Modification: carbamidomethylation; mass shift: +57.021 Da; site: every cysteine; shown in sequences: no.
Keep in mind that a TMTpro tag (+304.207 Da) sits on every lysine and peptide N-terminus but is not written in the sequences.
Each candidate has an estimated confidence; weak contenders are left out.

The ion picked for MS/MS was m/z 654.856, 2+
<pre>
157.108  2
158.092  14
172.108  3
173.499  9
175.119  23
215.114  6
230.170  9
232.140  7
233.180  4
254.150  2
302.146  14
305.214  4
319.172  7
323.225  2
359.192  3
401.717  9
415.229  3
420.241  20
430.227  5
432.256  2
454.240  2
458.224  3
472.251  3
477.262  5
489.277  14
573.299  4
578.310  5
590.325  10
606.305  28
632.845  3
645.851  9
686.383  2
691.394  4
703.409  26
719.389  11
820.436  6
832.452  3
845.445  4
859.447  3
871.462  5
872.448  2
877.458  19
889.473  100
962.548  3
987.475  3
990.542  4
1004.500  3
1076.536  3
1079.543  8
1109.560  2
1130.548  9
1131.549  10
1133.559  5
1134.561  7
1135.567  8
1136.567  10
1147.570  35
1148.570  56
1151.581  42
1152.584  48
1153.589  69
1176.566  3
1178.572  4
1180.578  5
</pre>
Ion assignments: 157.108 -> y1-H2O; 158.092 -> y1-NH3; 175.119 -> y1; 215.114 -> y2-NH3; 232.140 -> y2; 302.146 -> y3-NH3; 305.214 -> tag ion; 319.172 -> y3; 359.192 -> TGLS internal; 415.229 -> y4-NH3; 420.241 -> b1; 432.256 -> y4; 472.251 -> y5-NH3; 477.262 -> b2; 489.277 -> y5; 573.299 -> y6-NH3; 578.310 -> a3; 590.325 -> y6; 606.305 -> b3; 645.851 -> precursor-H2O^2; 686.383 -> y7-NH3; 691.394 -> a4; 703.409 -> y7; 719.389 -> b4; 820.436 -> b5; 832.452 -> y8; 859.447 -> b6-H2O; 871.462 -> y9-H2O; 872.448 -> y9-NH3; 877.458 -> b6; 889.473 -> y9; 962.548 -> a7; 990.542 -> b7
Ranking:
  DGEITGLSGR (confident, 99%)
Calculated monoisotopic mass: 1307.7006 Da | Share of listed intensity explained: 49% | Bonds covered: 9 of 9 | Protein's organism: Rattus norvegicus | Stretches of unproven order: none

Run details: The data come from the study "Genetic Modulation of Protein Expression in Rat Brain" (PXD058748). Sample from Rattus norvegicus. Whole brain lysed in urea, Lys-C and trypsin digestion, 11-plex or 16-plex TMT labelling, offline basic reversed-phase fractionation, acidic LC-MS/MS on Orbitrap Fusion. Conditions of this sample: material: whole brain. Enzymatic digestion was performed using trypsin. Note that the data were acquired on Orbitrap Fusion with HCD fragmentation.